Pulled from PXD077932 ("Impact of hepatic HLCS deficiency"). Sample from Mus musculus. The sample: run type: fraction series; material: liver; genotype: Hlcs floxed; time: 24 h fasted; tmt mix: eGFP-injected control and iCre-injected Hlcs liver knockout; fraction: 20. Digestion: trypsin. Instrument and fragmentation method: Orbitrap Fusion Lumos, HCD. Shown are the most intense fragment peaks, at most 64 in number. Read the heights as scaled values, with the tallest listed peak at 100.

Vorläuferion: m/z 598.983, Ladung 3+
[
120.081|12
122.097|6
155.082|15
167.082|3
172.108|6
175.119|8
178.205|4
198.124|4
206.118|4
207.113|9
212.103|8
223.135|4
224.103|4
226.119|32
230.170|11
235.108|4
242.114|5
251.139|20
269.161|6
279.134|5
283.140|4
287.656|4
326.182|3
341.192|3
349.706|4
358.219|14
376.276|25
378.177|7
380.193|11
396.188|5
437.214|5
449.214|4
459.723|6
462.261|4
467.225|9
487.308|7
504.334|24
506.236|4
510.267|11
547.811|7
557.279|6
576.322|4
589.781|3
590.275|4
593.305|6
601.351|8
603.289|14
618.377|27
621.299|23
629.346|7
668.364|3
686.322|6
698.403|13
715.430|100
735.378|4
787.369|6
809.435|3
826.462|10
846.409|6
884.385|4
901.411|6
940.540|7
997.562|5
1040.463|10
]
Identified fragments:
- y1, 376.28
- y2, 504.33
- y3, 618.38
- y4, 715.43
- y4²⁺, 358.22
- y6, 940.54
- y7, 997.56
- y8²⁺, 547.81
- y9²⁺, 576.32
- y11²⁺, 668.36
- b2, 235.11
- y2-NH3, 487.31
- y3-NH3, 601.35
- y4-NH3, 698.40
- y4-NH3²⁺, 349.71
- y5-NH3, 826.46
- y6-NH3²⁺, 462.26
- a2, 207.11
- parent-NH3³⁺, 593.31
- internal PG, 155.08
- internal PQ-CO, 198.12
- internal PN, 212.10
- internal SPG-H2O, 224.10
- internal PQ, 226.12
- internal SPG, 242.11
- internal GPQ, 283.14
- internal PGPQ, 380.19
- internal PSGPG, 396.19
- internal PQPN, 437.21
- internal PGAPSG, 467.23
- immonium F, 120.08
- whole tag, 230.17
Proposed peptides:
1) FSPGAPSGPGPQPNQK[+229.1629] 99%
Calculated mass: 1793.9263 Da
Share of listed intensity explained: 66%
Bond coverage: 10 of 15
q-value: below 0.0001
Protein's organism: Mus musculus
Measured neutral mass: 1793.927 Da
Order not shown by the fragments: F1-S2, P3-A5, P6-S7, P11-Q12